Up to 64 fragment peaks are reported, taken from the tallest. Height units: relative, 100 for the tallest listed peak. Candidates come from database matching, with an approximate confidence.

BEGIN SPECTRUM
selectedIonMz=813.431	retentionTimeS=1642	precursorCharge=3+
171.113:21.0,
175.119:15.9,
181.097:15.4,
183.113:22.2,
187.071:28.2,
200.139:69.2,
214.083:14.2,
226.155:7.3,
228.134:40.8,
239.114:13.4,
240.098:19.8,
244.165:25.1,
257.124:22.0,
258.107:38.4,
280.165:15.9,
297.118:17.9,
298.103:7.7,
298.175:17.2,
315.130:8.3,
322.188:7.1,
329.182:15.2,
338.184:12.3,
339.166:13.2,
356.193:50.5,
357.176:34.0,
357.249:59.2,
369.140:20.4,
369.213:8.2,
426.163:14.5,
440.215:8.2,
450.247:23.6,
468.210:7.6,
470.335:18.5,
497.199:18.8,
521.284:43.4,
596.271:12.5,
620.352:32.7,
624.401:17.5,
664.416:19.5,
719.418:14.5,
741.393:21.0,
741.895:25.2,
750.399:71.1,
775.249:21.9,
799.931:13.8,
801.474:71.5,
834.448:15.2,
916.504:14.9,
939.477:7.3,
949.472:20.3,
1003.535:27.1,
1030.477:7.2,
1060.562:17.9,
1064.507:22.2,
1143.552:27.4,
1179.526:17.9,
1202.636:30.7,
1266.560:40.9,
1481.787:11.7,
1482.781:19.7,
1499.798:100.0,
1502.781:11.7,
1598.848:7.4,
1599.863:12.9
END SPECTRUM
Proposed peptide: NLQQGEAVVPTVAQSN(+0.98)HGHLPIK
Confidence: 0.98
Chemical formula: C106H172N32O34
Monoisotopic mass: 2437.2714 Da
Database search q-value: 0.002
Stretches of unproven order: N1-L2, Q4-V8, P10-V12, A13-Q14, G18-H19, P21-K23
Assigned peaks:
1499.798 → y14
801.474 → y7
750.399 → y14^2
200.139 → a2
357.249 → y3
356.193 → b3
228.134 → b2
258.107 → internal-GEA
357.176 → internal-GEAV
1202.636 → y11
187.071 → internal-GE
1003.535 → y9
741.895 → y14-NH3^2
450.247 → y8-NH3^2
257.124 → internal-QQ
741.393 → y14-H2O^2
171.113 → internal-AV
240.098 → internal-GEA-H2O
1482.781 → y14-NH3
664.416 → y6
470.335 → y4
297.118 → internal-QGE-H2O
298.175 → internal-VPT
280.165 → internal-VPT-H2O
916.504 → y8
799.931 → y15^2
339.166 → b3-NH3
1599.863 → y15 13C
338.184 → b3-H2O
1481.787 → y14-H2O
315.130 → internal-QGE
369.213 → internal-PTVA
1598.848 → y15
939.477 → b9

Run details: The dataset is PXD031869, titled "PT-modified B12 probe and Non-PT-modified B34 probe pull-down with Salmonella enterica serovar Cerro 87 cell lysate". This one is from Salmonella enterica subsp. enterica serovar Cerro. Conditions of this sample: strain: Cerro 87; material: cell lysate pull-down; medium: LB; treatment: PT-modified DNA probe B12 pull-down. Digest: trypsin. These spectra were measured on Q Exactive.